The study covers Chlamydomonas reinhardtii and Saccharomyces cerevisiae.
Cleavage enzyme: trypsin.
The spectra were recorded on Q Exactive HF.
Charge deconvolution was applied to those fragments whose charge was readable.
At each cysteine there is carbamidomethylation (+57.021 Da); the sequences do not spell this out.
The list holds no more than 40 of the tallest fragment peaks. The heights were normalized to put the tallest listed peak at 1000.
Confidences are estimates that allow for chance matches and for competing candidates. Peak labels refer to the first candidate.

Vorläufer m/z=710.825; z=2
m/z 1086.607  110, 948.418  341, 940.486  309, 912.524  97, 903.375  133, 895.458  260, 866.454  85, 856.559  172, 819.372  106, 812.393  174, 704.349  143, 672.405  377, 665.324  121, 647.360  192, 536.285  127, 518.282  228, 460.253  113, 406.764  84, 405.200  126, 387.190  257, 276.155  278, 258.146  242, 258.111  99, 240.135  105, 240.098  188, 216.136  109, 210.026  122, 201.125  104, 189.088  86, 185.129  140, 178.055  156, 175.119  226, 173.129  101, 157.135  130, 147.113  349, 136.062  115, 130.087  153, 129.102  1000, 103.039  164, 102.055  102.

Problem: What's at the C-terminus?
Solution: K, that is, lysine.

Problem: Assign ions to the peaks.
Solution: [(147.11, "y1 +K"), (276.16, "y2 +E"), (405.20, "y3 +E"), (518.28, "y4 +I"), (704.35, "y6 +AD"), (819.37, "y7 +D"), (948.42, "y8 +E"), (258.11, "b2 +[+42.0106]-TN"), (903.38, "b8"), (129.10, "y1-H2O"), (130.09, "y1-NH3"), (258.15, "y2-H2O"), (387.19, "y3-H2O"), (240.10, "b2-H2O"), (102.06, "E immonium")]

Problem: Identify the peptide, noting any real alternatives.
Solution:
* [+42.0106]-TNSKEDADIEEK (prob. 99%)